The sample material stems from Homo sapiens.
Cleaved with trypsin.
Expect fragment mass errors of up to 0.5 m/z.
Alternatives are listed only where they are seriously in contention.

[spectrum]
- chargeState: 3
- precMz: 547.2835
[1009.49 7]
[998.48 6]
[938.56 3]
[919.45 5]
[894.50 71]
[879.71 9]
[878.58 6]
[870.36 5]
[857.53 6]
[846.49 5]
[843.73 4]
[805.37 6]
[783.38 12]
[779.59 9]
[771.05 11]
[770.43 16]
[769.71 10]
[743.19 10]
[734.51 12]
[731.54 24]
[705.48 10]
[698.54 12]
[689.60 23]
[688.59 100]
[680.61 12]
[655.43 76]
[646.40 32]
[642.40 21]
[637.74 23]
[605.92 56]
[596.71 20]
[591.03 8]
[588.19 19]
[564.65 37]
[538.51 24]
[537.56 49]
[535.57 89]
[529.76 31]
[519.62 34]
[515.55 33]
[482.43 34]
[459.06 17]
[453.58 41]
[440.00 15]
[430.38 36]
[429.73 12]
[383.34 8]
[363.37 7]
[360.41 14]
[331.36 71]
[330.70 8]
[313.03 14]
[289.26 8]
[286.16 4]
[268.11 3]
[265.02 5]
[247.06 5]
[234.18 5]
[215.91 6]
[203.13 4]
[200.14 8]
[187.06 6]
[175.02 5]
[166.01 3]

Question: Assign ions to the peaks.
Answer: 215.91 is y4^2 | 234.18 is y2 | 331.36 is y3 | 383.34 is b7-18^2 | 429.73 is y8^2 | 430.38 is y4 | 515.55 is y10^2 | 605.92 is b11^2 | 642.40 is y6 | 646.40 is b12-18^2 | 655.43 is b12^2 | 734.51 is y13^2 | 770.43 is y7 | 783.38 is b7 | 857.53 is y8 | 870.36 is b8 | 998.48 is b9

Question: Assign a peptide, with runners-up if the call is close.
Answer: GDKYM(ox)ATSQVLVPSK
Probability correct: 99%

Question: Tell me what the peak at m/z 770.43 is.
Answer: Ion: y7. m/z: 770.43. Corresponds to the last 7 residues (QVLVPSK), charge 1+.